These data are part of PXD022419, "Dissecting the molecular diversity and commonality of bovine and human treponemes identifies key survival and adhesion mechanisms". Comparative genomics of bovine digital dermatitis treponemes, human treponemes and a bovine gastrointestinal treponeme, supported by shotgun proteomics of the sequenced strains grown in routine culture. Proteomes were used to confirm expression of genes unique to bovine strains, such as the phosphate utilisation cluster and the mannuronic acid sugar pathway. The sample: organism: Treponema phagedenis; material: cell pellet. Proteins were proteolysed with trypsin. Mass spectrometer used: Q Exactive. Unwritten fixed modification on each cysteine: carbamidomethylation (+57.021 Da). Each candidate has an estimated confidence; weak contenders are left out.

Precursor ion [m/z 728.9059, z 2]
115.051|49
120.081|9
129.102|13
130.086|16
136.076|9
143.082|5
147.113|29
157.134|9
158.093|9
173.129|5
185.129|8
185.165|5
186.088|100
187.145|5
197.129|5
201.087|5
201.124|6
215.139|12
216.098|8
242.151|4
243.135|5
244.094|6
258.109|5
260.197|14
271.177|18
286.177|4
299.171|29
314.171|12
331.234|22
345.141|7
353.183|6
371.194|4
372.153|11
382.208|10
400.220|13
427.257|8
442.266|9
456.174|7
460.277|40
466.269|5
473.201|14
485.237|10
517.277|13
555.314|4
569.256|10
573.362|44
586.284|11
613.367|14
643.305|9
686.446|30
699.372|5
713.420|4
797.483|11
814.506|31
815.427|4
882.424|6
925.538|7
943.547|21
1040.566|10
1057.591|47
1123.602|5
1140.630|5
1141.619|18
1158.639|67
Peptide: [Carbamyl]-AALTNEQIIEAIK, fairly high
Formula: C63H109N17O22; Monoisotopic mass: 1455.7933 Da; Error: +2.7 ppm; Share of listed intensity explained: 87%; Cleavages seen: 12 of 12; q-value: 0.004; Precursor neutral mass: 1455.797 Da; Stretches of unproven order: none
Fragment matches: b1 at 115.051, y1-H2O at 129.102, y1-NH3 at 130.086, y1 at 147.113, internal AL-CO at 157.134, a2 at 158.093, internal AL at 185.129, b2 at 186.088, internal LT-CO at 187.145, internal LT-H2O at 197.129, internal EA at 201.087, internal LT at 215.139, internal TN at 216.098, internal QI at 242.151, internal IE at 243.135, internal NE at 244.094, internal EQ at 258.109, y2 at 260.197, a3 at 271.177, internal ALT at 286.177, b3 at 299.171, internal IEA at 314.171, y3 at 331.234, internal TNE at 345.141, internal EQI-H2O at 353.183, internal EQI at 371.194, internal NEQ at 372.153, b4-H2O at 382.208, b4 at 400.220, internal IIEA at 427.257, y4-H2O at 442.266, y4 at 460.277, internal TNEQ at 473.201, internal NEQI at 485.237, y5 at 573.362, b6 at 643.305, y6 at 686.446, y7-NH3 at 797.483, y7 at 814.506, y8-H2O at 925.538, y8 at 943.547, y9-NH3 at 1040.566, y9 at 1057.591, y10-H2O at 1140.630, y10-NH3 at 1141.619, y10 at 1158.639